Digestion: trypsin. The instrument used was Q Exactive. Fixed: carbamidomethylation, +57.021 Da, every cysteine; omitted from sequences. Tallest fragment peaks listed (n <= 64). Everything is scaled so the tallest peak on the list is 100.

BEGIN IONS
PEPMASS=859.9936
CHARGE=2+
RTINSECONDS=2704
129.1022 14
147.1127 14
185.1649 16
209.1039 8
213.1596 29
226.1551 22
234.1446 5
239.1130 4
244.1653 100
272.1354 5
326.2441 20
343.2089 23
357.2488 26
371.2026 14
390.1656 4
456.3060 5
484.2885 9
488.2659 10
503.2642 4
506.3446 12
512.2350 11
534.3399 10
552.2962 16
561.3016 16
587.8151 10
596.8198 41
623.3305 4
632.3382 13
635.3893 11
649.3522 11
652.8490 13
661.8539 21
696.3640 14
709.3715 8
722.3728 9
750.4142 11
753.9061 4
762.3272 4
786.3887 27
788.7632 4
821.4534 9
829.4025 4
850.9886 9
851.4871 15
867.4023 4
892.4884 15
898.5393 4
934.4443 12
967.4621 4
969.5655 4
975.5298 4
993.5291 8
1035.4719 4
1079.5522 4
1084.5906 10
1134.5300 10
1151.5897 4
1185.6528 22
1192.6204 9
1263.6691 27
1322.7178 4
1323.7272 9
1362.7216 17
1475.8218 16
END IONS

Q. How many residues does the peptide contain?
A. Length: 17 residues.

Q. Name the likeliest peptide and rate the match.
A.
* VLLAHTDAATQAAVLPK: 99%

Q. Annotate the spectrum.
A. 244.1653 is y2 | 596.8198 is b12^2+ | 213.1596 is b2 | 1263.6691 is b13 | 357.2488 is y3 | 226.1551 is y2-H2O | 1185.6528 is y12 | 661.8539 is y13^2+ | 326.2441 is b3 | 1362.7216 is b14 | 1475.8218 is b15 | 185.1649 is a2 | 552.2962 is b11-H2O^2+ | 561.3016 is b11^2+ | 892.4884 is b9 | 851.4871 is precursor-NH3^2+ | 129.1022 is y1-H2O | 147.1127 is y1 | 652.8490 is y13-H2O^2+ | 632.3382 is b13^2+ | 506.3446 is a5 | 750.4142 is b7 | 635.3893 is b6 | 587.8151 is b12-H2O^2+ | 534.3399 is b5 | 488.2659 is b10-H2O^2+ | 1084.5906 is y11 | 1192.6204 is b12 | 850.9886 is precursor-H2O^2+ | 821.4534 is b8 | 209.1039 is AH internal | 993.5291 is b10 | 239.1130 is HT internal | 753.9061 is y15^2+ | 898.5393 is y9 | 623.3305 is b13-H2O^2+ | 1322.7178 is y13 | 969.5655 is y10 | 975.5298 is b10-H2O

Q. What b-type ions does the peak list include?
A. b2, b3, b5, b6, b7, b8, b9, b10, b11, b12, b13, b14 and b15.

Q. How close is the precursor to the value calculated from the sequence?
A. Expected m/z 859.9936; deviation 0.0 ppm.